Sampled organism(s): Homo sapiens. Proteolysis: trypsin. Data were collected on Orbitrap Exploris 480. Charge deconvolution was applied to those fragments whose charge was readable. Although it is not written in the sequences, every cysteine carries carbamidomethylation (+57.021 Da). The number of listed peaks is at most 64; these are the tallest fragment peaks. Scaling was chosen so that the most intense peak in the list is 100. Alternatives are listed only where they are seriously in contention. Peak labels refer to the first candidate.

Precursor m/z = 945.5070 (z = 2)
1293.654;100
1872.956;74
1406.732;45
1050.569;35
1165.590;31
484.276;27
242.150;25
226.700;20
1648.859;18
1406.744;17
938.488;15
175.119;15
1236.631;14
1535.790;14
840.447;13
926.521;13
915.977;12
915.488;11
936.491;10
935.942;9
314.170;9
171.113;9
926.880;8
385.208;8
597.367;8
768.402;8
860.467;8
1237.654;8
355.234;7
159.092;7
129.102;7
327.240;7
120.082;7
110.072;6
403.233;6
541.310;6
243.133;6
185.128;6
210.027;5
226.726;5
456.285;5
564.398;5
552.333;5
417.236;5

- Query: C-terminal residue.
  Arginine [R].

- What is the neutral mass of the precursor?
  1888.999 Da, calculated as (m/z − 1.00728) × 2.

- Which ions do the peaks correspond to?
  175.119	y1
403.233	y3
1165.590	y10
1236.631	y11
1293.654	y12
1406.744	y13
1535.790	y14
768.402	y14^2
1648.859	y15
860.467	y16^2
171.113	b2
242.150	b3
355.234	b4
484.276	b5
597.367	b6
840.447	b9
1050.569	b11
327.240	a4
456.285	a5
936.491	prec-H2O^2
185.128	internal AL
243.133	internal LE
314.170	internal ALE
110.072	Imm-H

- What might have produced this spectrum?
  * AVALEIGADLPSNHVIDR (confident, 98%)

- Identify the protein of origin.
  Protein arginine N-methyltransferase 5 (PRMT5, O14744), residues 203 to 220.

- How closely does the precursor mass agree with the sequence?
  We calculate m/z 945.5076, so the error is -0.6 ppm.

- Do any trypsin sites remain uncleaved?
  None present.